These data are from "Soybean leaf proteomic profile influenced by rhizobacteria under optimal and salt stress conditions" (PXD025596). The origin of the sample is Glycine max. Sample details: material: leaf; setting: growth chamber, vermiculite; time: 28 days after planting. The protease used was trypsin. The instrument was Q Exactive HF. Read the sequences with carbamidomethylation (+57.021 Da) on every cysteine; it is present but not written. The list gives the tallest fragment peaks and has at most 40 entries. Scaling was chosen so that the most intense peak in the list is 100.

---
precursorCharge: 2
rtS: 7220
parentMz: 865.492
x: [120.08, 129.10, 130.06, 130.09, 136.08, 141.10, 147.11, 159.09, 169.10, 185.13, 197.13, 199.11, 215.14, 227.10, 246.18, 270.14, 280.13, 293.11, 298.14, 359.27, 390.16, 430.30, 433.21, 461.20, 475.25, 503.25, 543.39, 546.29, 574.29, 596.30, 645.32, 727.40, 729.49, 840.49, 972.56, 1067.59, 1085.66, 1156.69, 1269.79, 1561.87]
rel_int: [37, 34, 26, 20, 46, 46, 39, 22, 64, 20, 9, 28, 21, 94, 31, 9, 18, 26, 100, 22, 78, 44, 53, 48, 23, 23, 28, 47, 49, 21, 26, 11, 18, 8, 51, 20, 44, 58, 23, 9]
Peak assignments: 129.10 (y1-H2O), 130.09 (y1-NH3), 136.08 (imm(Y)), 141.10 (a2), 147.11 (y1), 169.10 (b2), 185.13 (internal-LA), 199.11 (internal-PE-CO), 227.10 (internal-PE), 246.18 (y2), 270.14 (a3), 280.13 (b3-H2O), 293.11 (internal-EY), 298.14 (b3), 359.27 (y3), 390.16 (internal-PEY), 430.30 (y4), 433.21 (a4), 461.20 (b4), 503.25 (internal-PEYL), 543.39 (y5), 546.29 (a5), 574.29 (b5), 645.32 (b6), 729.49 (y7), 972.56 (y9), 1085.66 (y10), 1156.69 (y11), 1561.87 (y14)
Interpretation: APEYLALNESVIALVK
ID confidence: secure
Lower-ranked matches: nothing close
Modified residues: none
Theoretical neutral mass: 1728.9662 Da
Share of listed intensity explained: 84%
Bonds covered: 12 of 15
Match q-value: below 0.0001
Measured neutral mass: 1728.969 Da
Order not shown by the fragments: A1-P2, N8-E9, S10-V11